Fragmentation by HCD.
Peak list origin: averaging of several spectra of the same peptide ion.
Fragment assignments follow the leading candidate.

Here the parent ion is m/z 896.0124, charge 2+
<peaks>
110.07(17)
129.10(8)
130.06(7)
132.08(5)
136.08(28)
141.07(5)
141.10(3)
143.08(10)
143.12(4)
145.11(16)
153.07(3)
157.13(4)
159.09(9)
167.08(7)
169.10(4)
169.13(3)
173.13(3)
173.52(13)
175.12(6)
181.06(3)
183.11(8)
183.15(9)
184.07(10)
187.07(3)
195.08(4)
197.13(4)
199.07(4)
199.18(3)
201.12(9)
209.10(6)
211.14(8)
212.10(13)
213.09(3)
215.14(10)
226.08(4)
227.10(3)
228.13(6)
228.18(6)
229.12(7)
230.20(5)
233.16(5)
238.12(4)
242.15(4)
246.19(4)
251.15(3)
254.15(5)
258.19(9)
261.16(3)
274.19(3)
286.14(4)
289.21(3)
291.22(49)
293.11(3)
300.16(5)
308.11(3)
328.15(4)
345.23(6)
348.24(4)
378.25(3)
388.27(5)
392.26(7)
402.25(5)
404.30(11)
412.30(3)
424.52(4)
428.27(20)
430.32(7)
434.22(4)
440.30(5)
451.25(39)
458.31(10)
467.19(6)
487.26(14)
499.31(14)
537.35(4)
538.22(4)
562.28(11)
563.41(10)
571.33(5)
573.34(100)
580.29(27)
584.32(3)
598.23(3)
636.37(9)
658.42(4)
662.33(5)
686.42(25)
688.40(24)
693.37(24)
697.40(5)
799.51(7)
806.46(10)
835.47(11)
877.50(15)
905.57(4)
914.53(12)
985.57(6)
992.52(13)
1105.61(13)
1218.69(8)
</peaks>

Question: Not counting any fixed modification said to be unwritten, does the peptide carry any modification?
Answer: Yes, specifically an iTRAQ 4-plex tag on the N-terminus, carbamidomethylation on C12 and an iTRAQ 4-plex tag on K13.

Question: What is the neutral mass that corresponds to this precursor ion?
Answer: 1790.010 Da, found by subtracting 1.00728 from the m/z and multiplying the difference by 2.

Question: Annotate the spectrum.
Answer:
291.22: y1
451.25: y2
580.29: y3
693.37: y4
806.46: y5
877.50: y6
992.52: y7
1105.61: y8
1218.69: y9
258.19: b1
345.23: b2
458.31: b3
573.34: b4
686.42: b5
799.51: b6
914.53: b7
985.57: b8
274.19: y1-NH3
434.22: y2-NH3
562.28: y3-H2O
440.30: b3-H2O
230.20: a1
430.32: a3
658.42: a5
173.13: internal SL-CO
183.11: internal SL-H2O
187.07: internal DA
201.12: internal SL
229.12: internal LD
300.16: internal IDA
145.11: intact tag

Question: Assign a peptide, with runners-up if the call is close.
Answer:
* [+144.1021]-LSLDIIDAIIEC[+57.0215]K[+144.1021] (confidence 99%)

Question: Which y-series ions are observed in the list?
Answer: y1, y2, y3, y4, y5, y6, y7, y8 and y9.

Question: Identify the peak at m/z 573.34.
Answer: m/z 573.34 corresponds to b4, i.e. the first 4 residues (LSLD), charge 1+.

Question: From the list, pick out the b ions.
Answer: b1, b2, b3, b4, b5, b6, b7 and b8.